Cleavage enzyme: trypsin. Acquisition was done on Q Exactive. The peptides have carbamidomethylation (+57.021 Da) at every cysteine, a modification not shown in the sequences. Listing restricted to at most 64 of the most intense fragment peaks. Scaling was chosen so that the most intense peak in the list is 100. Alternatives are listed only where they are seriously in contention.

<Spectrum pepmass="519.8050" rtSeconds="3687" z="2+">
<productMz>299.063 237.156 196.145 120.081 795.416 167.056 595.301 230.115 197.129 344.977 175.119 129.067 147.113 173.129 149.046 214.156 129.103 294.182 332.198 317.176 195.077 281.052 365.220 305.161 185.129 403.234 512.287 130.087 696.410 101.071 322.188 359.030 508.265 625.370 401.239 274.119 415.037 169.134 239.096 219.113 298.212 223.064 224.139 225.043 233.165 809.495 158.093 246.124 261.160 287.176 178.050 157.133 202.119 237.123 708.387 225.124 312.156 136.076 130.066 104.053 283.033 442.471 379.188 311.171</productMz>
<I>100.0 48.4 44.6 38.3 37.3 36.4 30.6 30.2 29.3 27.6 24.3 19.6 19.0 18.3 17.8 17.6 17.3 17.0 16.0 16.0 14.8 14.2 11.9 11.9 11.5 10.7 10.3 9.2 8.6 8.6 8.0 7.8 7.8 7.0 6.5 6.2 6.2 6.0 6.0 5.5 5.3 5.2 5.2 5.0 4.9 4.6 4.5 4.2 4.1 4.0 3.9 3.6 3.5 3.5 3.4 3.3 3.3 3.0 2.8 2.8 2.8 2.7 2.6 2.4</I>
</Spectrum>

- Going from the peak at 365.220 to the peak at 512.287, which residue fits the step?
  A gap of 147.067 fits phenylalanine (F), residue mass 147.068.

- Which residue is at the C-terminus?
  K (lysine).

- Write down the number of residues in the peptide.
  Number of residues: 9.

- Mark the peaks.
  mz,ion
147.11,y1+ +K
294.18,y2+ +F
365.22,y3+ +A
512.29,y4+ +F
625.37,y5+ +L
696.41,y6+ +A
809.50,y7+ +L
230.12,b2+ +TQ
129.10,y1-H2O+
130.09,y1-NH3+
202.12,a2+
101.07,Imm-Q
120.08,Imm-F

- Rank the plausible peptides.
  1. TQLALFAFK (confidence 99%)

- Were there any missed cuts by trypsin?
  No, none.

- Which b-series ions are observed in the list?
  b2.